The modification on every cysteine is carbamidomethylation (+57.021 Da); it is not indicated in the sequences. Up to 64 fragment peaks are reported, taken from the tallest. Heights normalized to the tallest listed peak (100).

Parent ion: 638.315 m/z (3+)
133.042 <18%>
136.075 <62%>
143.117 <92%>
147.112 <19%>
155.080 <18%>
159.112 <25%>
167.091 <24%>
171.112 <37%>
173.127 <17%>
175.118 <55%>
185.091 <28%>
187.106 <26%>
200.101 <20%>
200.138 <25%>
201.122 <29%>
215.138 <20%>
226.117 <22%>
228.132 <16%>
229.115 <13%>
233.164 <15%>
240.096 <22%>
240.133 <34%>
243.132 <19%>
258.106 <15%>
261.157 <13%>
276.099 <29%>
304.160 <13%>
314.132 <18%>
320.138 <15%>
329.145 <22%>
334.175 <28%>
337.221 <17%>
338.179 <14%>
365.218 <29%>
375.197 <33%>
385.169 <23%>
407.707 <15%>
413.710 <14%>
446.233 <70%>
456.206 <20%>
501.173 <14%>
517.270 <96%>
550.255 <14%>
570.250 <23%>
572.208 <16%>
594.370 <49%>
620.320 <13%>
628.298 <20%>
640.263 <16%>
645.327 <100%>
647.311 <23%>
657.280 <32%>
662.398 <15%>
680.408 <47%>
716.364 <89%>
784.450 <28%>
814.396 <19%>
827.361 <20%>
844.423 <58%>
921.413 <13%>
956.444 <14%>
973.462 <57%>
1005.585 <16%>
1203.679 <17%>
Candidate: VAPSEAANSLEQAQAAAER
Probability correct: 99%
Mods: none | Calculated mass: 1911.9286 Da | Explained intensity: 55% | Backbone bonds with an ion: 10 of 18 | Residues whose order the peaks leave open: V1-A2, P3-L10
Ion assignments:
ion	m/z
a(2)	143.117
b(2)	171.112
int(SL-CO)	173.127
y(1)	175.118
int(PS)	185.091
int(QA)	200.101
int(SL)	201.122
int(LE-CO)	215.138
int(EQ-H2O)	240.096
int(LE)	243.132
int(EQ)	258.106
y(2)	304.160
int(PSE)	314.132
int(EQA)	329.145
y(3)	375.197
int(APSE)	385.169
y(8)-H2O^2+	413.710
y(4)	446.233
int(PSEAA)	456.206
y(5)	517.270
int(PSEAAN)	570.250
y(6)-NH3	628.298
y(6)	645.327
y(7)	716.364
y(8)	844.423
y(9)-NH3	956.444
y(9)	973.462

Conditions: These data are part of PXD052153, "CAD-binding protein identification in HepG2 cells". Organism of origin: Homo sapiens. The study asks how CAD (trifunctional carbamoyl-phosphate synthase, aspartate transcarbamoylase, dihydroorotase) promotes cancer cell proliferation. FLAG-tagged CAD was affinity-purified from stably expressing HepG2 cells, and co-purifying proteins were identified by tandem mass spectrometry. The sample: strain: HepG2; material: cell lysate; genotype: stable expression of FLAG-tagged CAD; treatment: pull-down with bait FLAG-CAD; extract: anti-FLAG M2 affinity purification, on-bead tryptic digest. The proteins were cleaved with trypsin. Instrument: Q Exactive (fragmentation by HCD).